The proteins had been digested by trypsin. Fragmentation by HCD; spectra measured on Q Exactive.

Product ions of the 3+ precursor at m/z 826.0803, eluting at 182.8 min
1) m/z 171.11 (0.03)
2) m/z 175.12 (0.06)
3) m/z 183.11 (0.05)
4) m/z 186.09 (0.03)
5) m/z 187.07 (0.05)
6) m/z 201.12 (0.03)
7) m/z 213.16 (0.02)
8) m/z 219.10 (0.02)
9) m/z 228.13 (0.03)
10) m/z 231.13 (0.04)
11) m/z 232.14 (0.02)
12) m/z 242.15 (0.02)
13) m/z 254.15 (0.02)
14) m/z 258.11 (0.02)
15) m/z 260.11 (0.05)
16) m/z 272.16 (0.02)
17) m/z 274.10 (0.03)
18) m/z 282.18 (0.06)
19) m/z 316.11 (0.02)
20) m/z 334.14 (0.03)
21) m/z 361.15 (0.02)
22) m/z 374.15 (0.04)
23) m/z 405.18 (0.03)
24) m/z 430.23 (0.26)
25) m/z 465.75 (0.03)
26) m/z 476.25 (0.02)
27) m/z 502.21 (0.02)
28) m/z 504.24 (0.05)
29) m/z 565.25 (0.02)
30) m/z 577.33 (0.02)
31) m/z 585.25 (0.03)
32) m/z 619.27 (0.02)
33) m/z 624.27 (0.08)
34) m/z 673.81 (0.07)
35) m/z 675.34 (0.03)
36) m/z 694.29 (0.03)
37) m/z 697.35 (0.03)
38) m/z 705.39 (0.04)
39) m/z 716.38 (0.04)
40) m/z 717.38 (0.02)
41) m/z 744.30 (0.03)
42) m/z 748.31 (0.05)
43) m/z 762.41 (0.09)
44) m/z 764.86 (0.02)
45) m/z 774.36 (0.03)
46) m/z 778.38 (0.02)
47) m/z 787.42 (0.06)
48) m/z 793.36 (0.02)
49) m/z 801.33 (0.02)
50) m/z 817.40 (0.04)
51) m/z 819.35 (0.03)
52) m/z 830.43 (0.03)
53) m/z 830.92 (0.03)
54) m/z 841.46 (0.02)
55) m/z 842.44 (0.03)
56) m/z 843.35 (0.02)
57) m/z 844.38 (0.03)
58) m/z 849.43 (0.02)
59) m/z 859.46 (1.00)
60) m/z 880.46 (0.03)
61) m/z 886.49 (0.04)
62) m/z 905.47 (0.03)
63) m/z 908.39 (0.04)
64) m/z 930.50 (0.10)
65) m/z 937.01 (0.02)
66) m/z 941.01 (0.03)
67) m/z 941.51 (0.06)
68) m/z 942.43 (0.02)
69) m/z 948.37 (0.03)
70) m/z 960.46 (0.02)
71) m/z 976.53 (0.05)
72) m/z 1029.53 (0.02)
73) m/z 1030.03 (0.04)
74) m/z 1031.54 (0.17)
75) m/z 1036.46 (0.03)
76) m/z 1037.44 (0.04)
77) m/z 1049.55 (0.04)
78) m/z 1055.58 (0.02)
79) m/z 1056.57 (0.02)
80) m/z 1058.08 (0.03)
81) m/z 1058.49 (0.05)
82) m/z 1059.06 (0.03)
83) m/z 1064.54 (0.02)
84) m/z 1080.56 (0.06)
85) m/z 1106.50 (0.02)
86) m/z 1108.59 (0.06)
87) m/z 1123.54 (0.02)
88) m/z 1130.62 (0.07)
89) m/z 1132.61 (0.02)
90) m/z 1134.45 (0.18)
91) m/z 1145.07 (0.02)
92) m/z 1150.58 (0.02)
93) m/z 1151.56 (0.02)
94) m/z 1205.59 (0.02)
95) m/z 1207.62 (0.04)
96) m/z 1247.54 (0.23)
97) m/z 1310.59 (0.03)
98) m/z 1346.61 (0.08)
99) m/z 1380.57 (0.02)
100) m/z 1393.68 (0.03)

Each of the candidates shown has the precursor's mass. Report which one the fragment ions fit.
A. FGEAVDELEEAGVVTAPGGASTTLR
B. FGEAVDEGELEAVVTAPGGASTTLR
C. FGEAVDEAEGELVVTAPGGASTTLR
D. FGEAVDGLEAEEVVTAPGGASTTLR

C

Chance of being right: 0.99
Ion assignments:
175.12,y1
577.33,y5
705.39,y7
762.41,y8
859.46,y9
430.23,y9^2
930.50,y10
465.75,y10^2
1031.54,y11
1130.62,y12
334.14,b3
405.18,b4
504.24,b5
619.27,b6
748.31,b7
819.35,b8
1134.45,b11
1247.54,b12
1346.61,b13
842.44,y9-NH3
476.25,a5
171.11,int(AV)
183.11,int(VT-H2O)
186.09,int(GGA)
187.07,int(GE)
201.12,int(VT)
213.16,int(LV)
254.15,int(VTA-H2O)
258.11,int(GEA)
272.16,int(VTA)
316.11,int(DEA)